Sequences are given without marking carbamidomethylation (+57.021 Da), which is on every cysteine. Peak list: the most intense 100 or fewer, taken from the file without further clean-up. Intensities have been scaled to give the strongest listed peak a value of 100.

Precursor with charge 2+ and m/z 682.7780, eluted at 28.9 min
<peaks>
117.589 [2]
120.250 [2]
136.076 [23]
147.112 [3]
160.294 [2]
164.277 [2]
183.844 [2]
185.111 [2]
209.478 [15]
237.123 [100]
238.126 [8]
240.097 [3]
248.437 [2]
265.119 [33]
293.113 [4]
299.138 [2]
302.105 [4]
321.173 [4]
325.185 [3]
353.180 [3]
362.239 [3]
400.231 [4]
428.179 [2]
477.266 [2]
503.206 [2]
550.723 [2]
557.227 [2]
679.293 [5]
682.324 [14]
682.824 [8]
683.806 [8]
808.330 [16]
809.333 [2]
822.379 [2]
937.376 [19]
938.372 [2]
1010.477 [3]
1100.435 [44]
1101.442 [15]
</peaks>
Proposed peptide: TYYEEDNESSK - 99%
Matched intensity: 76%
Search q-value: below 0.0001
Protein's organism: Liquorilactobacillus hordei
Residues the ladder does not order: T1-Y2, D6-E8
What each peak is: 147.112 y1, 321.173 y3, 679.293 y6, 808.330 y7, 937.376 y8, 1100.435 y9, 550.723 y9 2+, 265.119 b2, 428.179 b3, 557.227 b4, 237.123 a2, 293.113 internal YE, 136.076 imm. Y, 238.126 a2 isotope, 809.333 y7 isotope, 938.372 y8 isotope, 1101.442 y9 isotope

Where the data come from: Conditions of this sample: organism: Liquorilactobacillus hordei; strain: TMW 1.1822; material: whole culture cells; treatment: none (single culture); time: 10 hour; medium: water kefir medium. Peptides were generated by digestion with trypsin. MS instrument: Q Exactive HF | fragmentation: HCD.